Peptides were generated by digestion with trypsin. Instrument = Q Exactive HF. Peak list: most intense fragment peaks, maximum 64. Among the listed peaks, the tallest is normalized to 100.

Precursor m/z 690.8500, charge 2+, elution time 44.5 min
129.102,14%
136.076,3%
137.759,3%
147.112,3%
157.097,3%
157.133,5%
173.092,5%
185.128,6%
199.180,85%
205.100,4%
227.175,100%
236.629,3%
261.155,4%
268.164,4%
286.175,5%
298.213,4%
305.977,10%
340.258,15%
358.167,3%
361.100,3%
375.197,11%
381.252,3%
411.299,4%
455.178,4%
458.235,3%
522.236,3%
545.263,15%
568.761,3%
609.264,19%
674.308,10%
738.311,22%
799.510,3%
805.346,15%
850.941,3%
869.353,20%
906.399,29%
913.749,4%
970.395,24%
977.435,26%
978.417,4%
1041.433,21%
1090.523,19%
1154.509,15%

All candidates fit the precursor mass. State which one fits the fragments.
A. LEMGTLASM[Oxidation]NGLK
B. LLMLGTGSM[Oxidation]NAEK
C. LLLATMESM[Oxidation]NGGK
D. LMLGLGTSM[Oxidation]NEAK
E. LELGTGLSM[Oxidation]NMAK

LLLATMESM[Oxidation]NGGK, candidate C. Count the b and y ions that match: 1 for A, 3 for B, 13 for C, 1 for D and 1 for E.

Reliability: firm, 99%
What each peak is: y1 = 147.11, y3 = 261.16, y4 = 375.20, y5 = 522.24, y6 = 609.26, y7 = 738.31, y8 = 869.35, y9 = 970.40, y10 = 1041.43, y11 = 1154.51, b2 = 227.18, b3 = 340.26, b4 = 411.30, y1-H2O = 129.10, y4-NH3 = 358.17, y5-CH4SO = 458.24, y6-CH4SO = 545.26, y7-CH4SO = 674.31, y8-CH4SO = 805.35, y9-CH4SO = 906.40, y10-CH4SO = 977.44, y11-CH4SO = 1090.52, y11-H2O²⁺ = 568.76, a2 = 199.18, internal LA-CO = 157.13, internal AT = 173.09, internal LA = 185.13, internal LAT-H2O = 268.16, internal LAT = 286.18, internal LLA = 298.21